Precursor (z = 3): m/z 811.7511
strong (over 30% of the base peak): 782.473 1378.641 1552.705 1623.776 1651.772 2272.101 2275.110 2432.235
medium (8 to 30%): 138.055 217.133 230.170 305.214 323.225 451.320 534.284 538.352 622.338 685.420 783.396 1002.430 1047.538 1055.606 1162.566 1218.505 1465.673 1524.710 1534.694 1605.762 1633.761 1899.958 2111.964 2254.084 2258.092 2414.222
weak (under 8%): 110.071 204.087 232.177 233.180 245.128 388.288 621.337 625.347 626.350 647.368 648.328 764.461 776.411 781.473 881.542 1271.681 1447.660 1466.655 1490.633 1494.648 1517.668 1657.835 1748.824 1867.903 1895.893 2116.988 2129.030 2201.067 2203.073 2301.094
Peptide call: [TMTpro]-NDLERDDTDSSVPFSK[TMTpro]
Confidence: 0.99
Modifications: a TMTpro tag on the N-terminus and a TMTpro tag on K16
Formula: C91[13C]14H167N23[15N]4O38
Theoretical neutral mass: 2432.2316 Da
Explained intensity: 54%
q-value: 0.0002
Species: Rattus norvegicus
Fragment matches:
PF-CO internal	217.13
PF internal	245.13
whole tag	305.21
y1	451.32
b2	534.28
y2	538.35
b3	647.37
y3	685.42
y4-H2O	764.46
b4	776.41
y4	782.47
y5	881.54
b6	1047.54
y7	1055.61
b7	1162.57
y9	1271.68
b9	1378.64
b10-H2O	1447.66
b10	1465.67
a11	1524.71
b11-H2O	1534.69
b11	1552.71
a12	1623.78
b12-H2O	1633.76
b12	1651.77
y12	1657.84
b13	1748.82
a14	1867.90
b14	1895.89
y14	1899.96

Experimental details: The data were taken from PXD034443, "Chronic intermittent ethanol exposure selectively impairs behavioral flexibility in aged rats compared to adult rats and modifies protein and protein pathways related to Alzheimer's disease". Derived from Rattus norvegicus. Conditions of this sample: material: hippocampus; time: aged (70 weeks old at start); tmt mix: ethanol gavage and water gavage rats; fraction: 16. Digest: trypsin. Tandem mass spectra were obtained on Q Exactive HF.